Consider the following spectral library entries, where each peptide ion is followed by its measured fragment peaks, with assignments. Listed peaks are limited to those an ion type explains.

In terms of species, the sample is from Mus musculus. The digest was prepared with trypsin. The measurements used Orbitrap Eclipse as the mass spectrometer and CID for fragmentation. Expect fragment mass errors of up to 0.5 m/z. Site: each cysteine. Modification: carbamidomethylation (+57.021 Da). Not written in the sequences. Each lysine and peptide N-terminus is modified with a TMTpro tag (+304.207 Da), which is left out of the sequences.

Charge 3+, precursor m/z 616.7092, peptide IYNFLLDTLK
451.3 ... 100 (y1)
478.3 ... 50 (b5^2)
553.2 ... 8 (a2)
564.2 ... 16 (y2)
642.8 ... 62 (b8^2)
690.3 ... 67 (b9-H2O^2)
699.3 ... 47 (b9^2)
762.3 ... 16 (y4-H2O)
780.4 ... 6 (y4)
842.1 ... 17 (b4)
875.3 ... 8 (y5-H2O)
Match probability: 0.99